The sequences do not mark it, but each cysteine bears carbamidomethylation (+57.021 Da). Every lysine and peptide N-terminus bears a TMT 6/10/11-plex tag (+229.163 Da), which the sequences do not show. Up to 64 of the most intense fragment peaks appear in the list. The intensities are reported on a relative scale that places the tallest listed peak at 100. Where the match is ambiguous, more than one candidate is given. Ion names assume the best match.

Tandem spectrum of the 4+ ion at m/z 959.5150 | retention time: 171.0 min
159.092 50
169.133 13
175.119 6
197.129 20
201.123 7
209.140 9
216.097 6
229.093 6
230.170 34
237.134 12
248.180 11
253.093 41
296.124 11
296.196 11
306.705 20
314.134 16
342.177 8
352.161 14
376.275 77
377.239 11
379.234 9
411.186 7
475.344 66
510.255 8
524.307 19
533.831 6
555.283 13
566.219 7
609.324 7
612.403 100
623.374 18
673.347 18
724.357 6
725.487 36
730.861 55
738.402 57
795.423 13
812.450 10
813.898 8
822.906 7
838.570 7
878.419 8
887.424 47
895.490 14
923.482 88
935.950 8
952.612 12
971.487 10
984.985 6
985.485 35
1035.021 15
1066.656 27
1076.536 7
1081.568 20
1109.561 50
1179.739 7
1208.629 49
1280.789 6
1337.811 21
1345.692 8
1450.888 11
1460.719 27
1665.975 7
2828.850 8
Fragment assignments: 376.28 is y1 +K | 475.34 is y2 +V | 612.40 is y3 +H | 306.71 is y3 2+ | 725.49 is y4 +I | 838.57 is y5 +L | 952.61 is y6 +N | 1066.66 is y7 +N | 533.83 is y7 2+ | 1179.74 is y8 +I | 1280.79 is y9 +T | 1337.81 is y10 +G | 1450.89 is y11 +L | 1665.98 is y13 +SQ | 377.24 is b1 +F | 524.31 is b2 +F | 623.37 is b3 +V | 738.40 is b4 +D | 795.42 is b5 +G | 923.48 is b6 +Q | 1109.56 is b7 +W | 1208.63 is b8 +V | 1345.69 is b9 +H | 673.35 is b9 2+ | 1460.72 is b10 +D | 730.86 is b10 2+ | 822.91 is b12 2+ +PS | 887.42 is b13 2+ +E | 935.95 is b14 2+ +P | 985.49 is b15 2+ +V | 1035.02 is b16 2+ +V | 813.90 is b12-H2O 2+ | 878.42 is b13-H2O 2+ | 1076.54 is b17-H2O 2+ | 895.49 is a6 | 1081.57 is a7 | 169.13 is internal-PV-CO | 197.13 is internal-PV | 201.12 is internal-VT | 209.14 is internal-VH-CO | 216.10 is internal-SQ | 229.09 is internal-NN | 237.13 is internal-VH | 253.09 is internal-HD | 296.12 is internal-PSE-H2O | 296.20 is internal-PVV | 314.13 is internal-PSE | 342.18 is internal-INN | 352.16 is internal-VHD | 411.19 is internal-PSEP | 510.26 is internal-PSEPV | 609.32 is internal-PSEPVV | 159.09 is imm. W | 230.17 is intact tag
Match: FFVDGQWVHDPSEPVVTSQLGTINNLIHVK
Estimated probability: 0.90
Modifications: only the fixed ones | Molecular formula: C171[13C]8H274N42[15N]2O49 | Calculated monoisotopic mass: 3834.0510 Da | Matched intensity: 94% | Backbone bonds with an ion: 27 of 29 | Measured neutral mass: 3834.031 Da

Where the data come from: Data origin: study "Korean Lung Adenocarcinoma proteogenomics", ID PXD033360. The sample material stems from Homo sapiens. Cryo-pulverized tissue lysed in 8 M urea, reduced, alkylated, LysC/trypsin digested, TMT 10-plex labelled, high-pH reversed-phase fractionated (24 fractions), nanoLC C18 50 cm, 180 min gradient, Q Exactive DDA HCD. Proteins were proteolysed with trypsin. For these measurements the instrument was Q Exactive and fragmentation was done by HCD.